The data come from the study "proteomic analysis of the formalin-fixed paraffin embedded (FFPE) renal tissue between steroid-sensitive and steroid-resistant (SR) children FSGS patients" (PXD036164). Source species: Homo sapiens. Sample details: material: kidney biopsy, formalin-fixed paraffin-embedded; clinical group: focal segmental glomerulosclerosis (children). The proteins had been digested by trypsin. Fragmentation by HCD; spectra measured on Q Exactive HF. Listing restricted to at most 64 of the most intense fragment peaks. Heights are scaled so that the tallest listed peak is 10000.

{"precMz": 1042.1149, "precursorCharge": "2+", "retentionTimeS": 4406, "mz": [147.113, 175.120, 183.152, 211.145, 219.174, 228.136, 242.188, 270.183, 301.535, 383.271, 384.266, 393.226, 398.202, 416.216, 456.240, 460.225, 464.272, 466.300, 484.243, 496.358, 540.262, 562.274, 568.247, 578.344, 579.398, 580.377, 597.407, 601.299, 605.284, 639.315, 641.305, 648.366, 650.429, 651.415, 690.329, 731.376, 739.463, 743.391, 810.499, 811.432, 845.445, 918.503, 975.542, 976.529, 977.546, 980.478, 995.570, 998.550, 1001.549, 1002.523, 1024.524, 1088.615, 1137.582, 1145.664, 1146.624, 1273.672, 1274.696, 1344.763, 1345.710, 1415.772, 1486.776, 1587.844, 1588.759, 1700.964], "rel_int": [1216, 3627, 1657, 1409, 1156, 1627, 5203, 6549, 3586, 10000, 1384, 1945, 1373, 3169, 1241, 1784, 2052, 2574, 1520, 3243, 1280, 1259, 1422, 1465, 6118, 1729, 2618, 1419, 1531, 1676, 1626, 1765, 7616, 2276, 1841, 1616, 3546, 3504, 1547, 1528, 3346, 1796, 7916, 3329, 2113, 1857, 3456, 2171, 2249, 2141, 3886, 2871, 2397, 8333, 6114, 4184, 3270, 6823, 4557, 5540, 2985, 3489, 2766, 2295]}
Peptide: (cam)-VIILTAAAQGIGQAAALAFAR
Confidence: fair
Precursor neutral mass: 2082.215 Da
Ion assignments:
175.120  y(1)
228.136  int GIG
242.188  a(2)
270.183  b(2)
383.271  b(3)
393.226  y(3)
464.272  y(4)
496.358  b(4)
579.398  b(5)-H2O
597.407  b(5)
650.429  b(6)-H2O
739.463  b(7)
810.499  b(8)
918.503  y(9)
975.542  y(10)
995.570  b(10)
1088.615  y(11)
1145.664  y(12)
1344.763  y(14)
1415.772  y(15)
1587.844  y(17)
1700.964  y(18)